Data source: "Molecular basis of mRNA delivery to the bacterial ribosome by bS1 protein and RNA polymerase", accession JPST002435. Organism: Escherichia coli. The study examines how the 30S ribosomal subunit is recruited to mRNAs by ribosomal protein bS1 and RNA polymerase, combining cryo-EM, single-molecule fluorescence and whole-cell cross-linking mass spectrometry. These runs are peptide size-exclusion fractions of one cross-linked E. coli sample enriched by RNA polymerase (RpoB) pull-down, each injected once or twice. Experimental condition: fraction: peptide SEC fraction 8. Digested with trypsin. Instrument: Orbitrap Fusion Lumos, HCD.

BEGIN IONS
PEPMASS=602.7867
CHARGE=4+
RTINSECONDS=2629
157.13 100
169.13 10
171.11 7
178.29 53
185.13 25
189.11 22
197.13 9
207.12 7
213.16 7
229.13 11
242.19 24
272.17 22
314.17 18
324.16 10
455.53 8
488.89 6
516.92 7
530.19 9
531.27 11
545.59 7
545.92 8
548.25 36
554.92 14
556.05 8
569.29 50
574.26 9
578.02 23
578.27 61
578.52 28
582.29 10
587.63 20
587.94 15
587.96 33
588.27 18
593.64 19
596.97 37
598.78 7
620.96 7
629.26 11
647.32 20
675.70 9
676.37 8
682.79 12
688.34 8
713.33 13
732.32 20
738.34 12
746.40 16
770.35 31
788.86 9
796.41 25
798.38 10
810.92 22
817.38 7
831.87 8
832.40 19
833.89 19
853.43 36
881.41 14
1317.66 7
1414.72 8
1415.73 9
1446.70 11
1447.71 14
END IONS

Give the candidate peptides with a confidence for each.
VPDDMAIAGFHGHDIGQVM[Oxidation]EPR
P(correct): 0.99

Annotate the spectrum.
169.13 a2+ | 197.13 b2+ | 272.17 y2+ | 324.16 y5++ | 530.19 internal PDDMA | 548.25 y4+ | 578.02 y21++++ | 578.27 y21++++ 13C | 578.52 y21++++ 13C2 | 587.94 b17+++ | 588.27 b17+++ 13C | 620.96 b18+++ | 629.26 b6+ | 647.32 y5+ | 732.32 b14++ | 770.35 y21+++ | 788.86 b15++ | 798.38 y14++ | 817.38 b16++ | 832.40 y7+ | 833.89 y15++ | 881.41 b17++